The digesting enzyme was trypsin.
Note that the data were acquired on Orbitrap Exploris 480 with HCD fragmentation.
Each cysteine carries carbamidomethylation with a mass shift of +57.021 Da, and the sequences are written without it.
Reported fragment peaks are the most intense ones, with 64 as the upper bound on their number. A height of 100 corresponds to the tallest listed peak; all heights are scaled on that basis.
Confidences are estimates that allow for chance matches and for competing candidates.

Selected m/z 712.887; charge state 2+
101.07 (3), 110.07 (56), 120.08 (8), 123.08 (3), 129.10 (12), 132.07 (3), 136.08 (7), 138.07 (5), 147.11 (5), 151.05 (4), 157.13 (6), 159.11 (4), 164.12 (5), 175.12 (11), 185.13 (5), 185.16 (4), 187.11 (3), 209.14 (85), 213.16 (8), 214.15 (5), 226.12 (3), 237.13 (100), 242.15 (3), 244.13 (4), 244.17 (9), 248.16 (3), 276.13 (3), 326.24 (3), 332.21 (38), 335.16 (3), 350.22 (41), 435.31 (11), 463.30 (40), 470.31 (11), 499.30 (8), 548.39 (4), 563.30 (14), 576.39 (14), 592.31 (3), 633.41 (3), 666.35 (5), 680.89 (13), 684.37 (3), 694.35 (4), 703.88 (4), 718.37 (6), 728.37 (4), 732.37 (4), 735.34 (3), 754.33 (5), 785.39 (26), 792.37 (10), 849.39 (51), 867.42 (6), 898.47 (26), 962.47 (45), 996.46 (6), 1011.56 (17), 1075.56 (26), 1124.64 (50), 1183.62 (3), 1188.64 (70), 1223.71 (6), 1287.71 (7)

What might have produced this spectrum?
HVLIIGGGDGAM(ox)LR (0.99)

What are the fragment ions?
110.07 (Imm-H); 175.12 (y1); 185.16 (int. VL-CO); 209.14 (a2); 213.16 (int. VL); 237.13 (b2); 326.24 (int. VLI); 332.21 (b3-H2O); 350.22 (b3); 435.31 (a4); 463.30 (b4); 499.30 (y5-CH4SO); 548.39 (a5); 563.30 (y5); 576.39 (b5); 633.41 (b6); 680.89 (parent-CH4SO++); 703.88 (parent-H2O++); 728.37 (y8-CH4SO); 735.34 (y7); 785.39 (y9-CH4SO); 792.37 (y8); 849.39 (y9); 898.47 (y10-CH4SO); 962.47 (y10); 1011.56 (y11-CH4SO); 1075.56 (y11); 1124.64 (y12-CH4SO); 1188.64 (y12); 1223.71 (y13-CH4SO); 1287.71 (y13)

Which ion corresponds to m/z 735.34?
m/z 735.34 represents y7, namely the last 7 residues (GDGAMLR), charge 1+.

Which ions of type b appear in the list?
b2, b3, b4, b5 and b6.

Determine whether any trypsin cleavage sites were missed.
Zero missed sites.

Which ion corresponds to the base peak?
The peak at m/z 237.13 is b2: the first 2 residues (HV), charge 1+.